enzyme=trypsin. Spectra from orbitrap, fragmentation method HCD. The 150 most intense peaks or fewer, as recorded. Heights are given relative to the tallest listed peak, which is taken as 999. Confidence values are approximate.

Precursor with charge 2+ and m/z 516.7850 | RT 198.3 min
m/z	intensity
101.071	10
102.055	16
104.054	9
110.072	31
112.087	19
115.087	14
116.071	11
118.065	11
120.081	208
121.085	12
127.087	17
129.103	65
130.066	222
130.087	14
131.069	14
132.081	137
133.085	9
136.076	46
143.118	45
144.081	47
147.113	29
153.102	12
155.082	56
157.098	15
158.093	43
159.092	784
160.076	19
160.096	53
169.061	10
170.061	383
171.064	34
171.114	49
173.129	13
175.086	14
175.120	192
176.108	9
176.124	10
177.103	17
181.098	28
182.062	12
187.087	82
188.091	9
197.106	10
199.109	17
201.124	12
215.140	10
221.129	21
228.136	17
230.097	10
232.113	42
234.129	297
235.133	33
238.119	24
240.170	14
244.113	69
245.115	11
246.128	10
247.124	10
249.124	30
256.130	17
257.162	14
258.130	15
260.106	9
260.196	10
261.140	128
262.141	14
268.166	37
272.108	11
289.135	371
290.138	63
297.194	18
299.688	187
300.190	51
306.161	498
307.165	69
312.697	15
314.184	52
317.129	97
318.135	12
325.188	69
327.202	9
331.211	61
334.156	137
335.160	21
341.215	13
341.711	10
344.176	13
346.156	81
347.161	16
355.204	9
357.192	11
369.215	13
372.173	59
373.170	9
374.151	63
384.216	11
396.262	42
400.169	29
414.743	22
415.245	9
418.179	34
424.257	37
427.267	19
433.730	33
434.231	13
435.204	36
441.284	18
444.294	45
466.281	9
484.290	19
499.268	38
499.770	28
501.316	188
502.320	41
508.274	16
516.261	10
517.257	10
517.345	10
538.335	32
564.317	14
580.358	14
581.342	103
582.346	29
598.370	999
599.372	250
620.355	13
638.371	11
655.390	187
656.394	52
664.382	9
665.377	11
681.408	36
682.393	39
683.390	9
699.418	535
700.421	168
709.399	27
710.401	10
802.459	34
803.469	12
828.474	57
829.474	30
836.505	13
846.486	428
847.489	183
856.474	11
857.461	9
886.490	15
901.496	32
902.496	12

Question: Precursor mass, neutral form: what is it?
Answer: With 1.00728 as the proton mass, (m/z − 1.00728) × 2 = 1031.555 Da.

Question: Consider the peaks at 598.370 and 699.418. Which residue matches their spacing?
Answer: Subtraction gives 101.048, which matches the residue mass of threonine (T) (101.048).

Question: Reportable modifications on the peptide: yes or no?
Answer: None.

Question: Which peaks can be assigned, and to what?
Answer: 175.120 = y1 | 331.211 = y3 | 444.294 = y4 | 501.316 = y5 | 598.370 = y6 | 299.688 = y6(2+) | 699.418 = y7 | 846.486 = y8 | 334.156 = b2 | 435.204 = b3 | 158.093 = y1-NH3 | 257.162 = y2-NH3 | 314.184 = y3-NH3 | 427.267 = y4-NH3 | 484.290 = y5-NH3 | 581.342 = y6-NH3 | 681.408 = y7-H2O | 682.393 = y7-NH3 | 828.474 = y8-H2O | 414.743 = y8-H2O(2+) | 306.161 = a2 | 508.274 = precursor-NH3(2+) | 127.087 = int PG-CO | 129.103 = int GV-CO | 143.118 = int GI-CO | 155.082 = int PG | 157.098 = int GV | 171.114 = int GI | 181.098 = int TP-H2O | 199.109 = int TP | 221.129 = int FT-CO | 228.136 = int GIG | 238.119 = int TPG-H2O | 249.124 = int FT | 256.130 = int TPG | 268.166 = int PGI | 325.188 = int PGIG | 327.202 = int GIGV | 369.215 = int TPGI | 424.257 = int PGIGV | 112.087 = R-NH3 immonium | 120.081 = F immonium | 159.092 = W immonium | 121.085 = F immonium iso1 | 160.096 = W immonium iso1 | 176.124 = y1 iso1 | 300.190 = y6(2+) iso1 | 307.165 = a2 iso1 | 335.160 = b2 iso1 | 415.245 = y8-H2O(2+) iso1 | 502.320 = y5 iso1 | 582.346 = y6-NH3 iso1 | 599.372 = y6 iso1 | 700.421 = y7 iso1 | 829.474 = y8-H2O iso1 | 847.489 = y8 iso1

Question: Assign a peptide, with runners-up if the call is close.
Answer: WFTPGIGVR
Posterior probability: 0.99

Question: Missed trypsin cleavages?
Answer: None were missed.

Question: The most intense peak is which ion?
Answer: You are looking at y6 at m/z 598.370, which corresponds to the last 6 residues (PGIGVR), charge 1+.